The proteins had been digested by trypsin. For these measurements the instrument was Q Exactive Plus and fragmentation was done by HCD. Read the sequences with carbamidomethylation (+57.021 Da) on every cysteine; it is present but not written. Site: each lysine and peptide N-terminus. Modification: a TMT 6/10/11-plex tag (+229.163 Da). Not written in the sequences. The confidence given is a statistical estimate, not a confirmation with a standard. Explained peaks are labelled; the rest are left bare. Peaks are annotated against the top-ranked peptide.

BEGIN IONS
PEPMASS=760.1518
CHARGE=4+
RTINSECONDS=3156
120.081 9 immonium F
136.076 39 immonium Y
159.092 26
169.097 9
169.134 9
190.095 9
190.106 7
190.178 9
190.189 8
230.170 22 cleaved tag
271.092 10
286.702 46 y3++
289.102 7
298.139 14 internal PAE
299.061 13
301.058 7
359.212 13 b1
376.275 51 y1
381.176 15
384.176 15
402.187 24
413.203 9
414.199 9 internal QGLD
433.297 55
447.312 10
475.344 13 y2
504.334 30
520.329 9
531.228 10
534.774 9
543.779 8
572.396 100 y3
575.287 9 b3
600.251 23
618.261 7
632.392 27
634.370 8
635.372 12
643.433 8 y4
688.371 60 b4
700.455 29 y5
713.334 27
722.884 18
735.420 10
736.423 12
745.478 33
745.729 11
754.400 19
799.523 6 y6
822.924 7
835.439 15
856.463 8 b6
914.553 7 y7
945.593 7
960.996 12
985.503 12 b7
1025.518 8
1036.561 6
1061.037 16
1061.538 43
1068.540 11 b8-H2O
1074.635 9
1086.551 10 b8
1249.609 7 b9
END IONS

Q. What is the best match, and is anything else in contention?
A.
  EDTLPAETYFNESVQGLDVGAPVK (high)

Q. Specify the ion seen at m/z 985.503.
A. At m/z 985.503: b7, corresponding to the first 7 residues (EDTLPAE), charge 1+.

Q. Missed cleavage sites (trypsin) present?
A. None present.